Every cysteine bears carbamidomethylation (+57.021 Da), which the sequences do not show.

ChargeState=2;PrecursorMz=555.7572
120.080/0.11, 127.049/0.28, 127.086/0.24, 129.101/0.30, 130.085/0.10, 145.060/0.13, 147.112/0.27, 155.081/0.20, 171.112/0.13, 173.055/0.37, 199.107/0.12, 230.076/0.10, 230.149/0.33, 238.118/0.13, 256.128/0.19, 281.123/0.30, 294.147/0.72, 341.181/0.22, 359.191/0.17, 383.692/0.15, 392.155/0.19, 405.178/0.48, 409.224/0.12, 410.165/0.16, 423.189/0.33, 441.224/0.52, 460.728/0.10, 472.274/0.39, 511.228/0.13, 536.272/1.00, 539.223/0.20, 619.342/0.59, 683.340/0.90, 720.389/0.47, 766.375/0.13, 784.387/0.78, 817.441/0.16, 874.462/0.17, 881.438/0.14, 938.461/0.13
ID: GDGPTFLEM[+15.9949]K
ID confidence: near certain
Theoretical neutral mass: 1109.5063 Da
Explained intensity: 89%
Bonds covered: 8 of 9
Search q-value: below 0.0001
Stretches of unproven order: G1-D2
Annotation:
  120.08 immonium F
  127.09 internal GP-CO
  129.10 y1-H2O
  130.09 y1-NH3
  145.06 a2
  147.11 y1
  155.08 internal GP
  171.11 internal PT-CO
  173.06 b2
  199.11 internal PT
  230.08 b3
  230.15 y2-CH4SO
  238.12 internal GPT-H2O
  256.13 internal GPT
  294.15 y2
  359.19 y3-CH4SO
  383.69 y6-H2O++
  405.18 y3-H2O
  409.22 y7-CH4SO++
  410.17 b5-H2O
  423.19 y3
  441.22 y7++
  460.73 y8-H2O++
  472.27 y4-CH4SO
  536.27 y4
  619.34 y5-CH4SO
  683.34 y5
  720.39 y6-CH4SO
  766.38 y6-H2O
  784.39 y6
  817.44 y7-CH4SO
  874.46 y8-CH4SO
  881.44 y7
  938.46 y8

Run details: Origin (species): Flavobacterium johnsoniae UW101. Experimental condition: strain: UW101; material: soluble fraction; extract: SDS-PAGE gel bands, trypsin digest. Proteins were subjected to digestion with trypsin. Spectrometer: Orbitrap Fusion Lumos.